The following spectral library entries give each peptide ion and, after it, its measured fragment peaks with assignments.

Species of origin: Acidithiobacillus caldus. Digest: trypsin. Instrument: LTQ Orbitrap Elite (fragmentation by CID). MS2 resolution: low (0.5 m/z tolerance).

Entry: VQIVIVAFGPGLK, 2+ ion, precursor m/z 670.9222
341.18	17	b3
414.25	18	y4
471.30	44	y5
553.35	21	b5
555.34	18	?
557.27	16	y11^2
593.89	17	?
602.84	17	?
605.89	95	?
612.23	22	?
618.35	43	y6
621.56	16	y12^2
636.55	21	?
642.37	20	?
650.44	16	?
652.39	38	b6
653.35	24	?
655.61	28	?
656.67	17	?
658.90	18	?
661.47	44	precursor-H2O^2
689.39	25	y7
723.72	25	?
767.28	22	?
779.35	20	?
780.86	20	?
783.55	17	?
788.48	42	y8
789.65	17	y8 13C
798.52	15	?
813.17	18	?
832.78	17	?
870.53	33	b8
883.49	28	y9-H2O
899.02	100	?
901.55	38	y9
908.19	60	?
927.57	18	b9
1000.61	22	y10
1113.72	32	y11
Estimated confidence: 99%

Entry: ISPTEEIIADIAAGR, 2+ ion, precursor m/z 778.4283
251.10	10	?
374.26	7	y4
501.31	7	?
602.34	11	y6
648.40	6	?
657.32	9	b6
669.56	7	y13-H2O^2
673.37	15	y7
678.51	100	y13^2
710.12	8	?
721.95	7	y14^2
724.07	7	?
727.35	13	?
752.44	8	b7-H2O
757.22	22	?
761.27	14	?
768.89	7	?
769.82	54	precursor-H2O^2
786.42	18	y8
787.37	6	y8 13C
818.98	7	?
864.57	24	?
872.86	6	?
883.44	8	b8
886.91	12	?
899.50	6	y9
915.85	7	?
933.28	8	?
950.43	7	?
954.53	9	b9
961.72	9	?
969.28	7	?
971.91	6	?
988.39	9	?
995.28	8	?
1028.56	6	y10
1253.60	6	b12
1268.57	6	?
1305.63	32	?
1306.59	22	?
Estimated confidence: 90%

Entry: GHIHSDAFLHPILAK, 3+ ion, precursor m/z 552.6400
244.11	8	?
387.15	6	?
438.36	7	?
470.76	8	?
476.25	19	?
489.87	7	b9^2
490.62	6	?
500.31	24	?
505.30	10	y9^2
507.75	7	?
530.29	6	?
534.13	14	?
535.25	9	?
537.55	11	?
540.32	6	?
541.17	32	y5
543.21	45	?
544.31	12	?
547.34	6	?
590.87	6	?
604.36	40	?
605.35	8	?
606.39	7	?
628.37	13	?
642.76	13	?
648.68	7	?
649.86	8	?
654.27	26	b12-H2O^2
654.91	100	?
675.07	23	y12^2
678.43	7	y6
685.36	9	?
692.59	7	?
704.93	11	?
705.69	26	?
717.43	15	?
731.44	18	y13^2
741.62	6	?
755.43	9	b14^2
875.56	13	?
Estimated confidence: 99%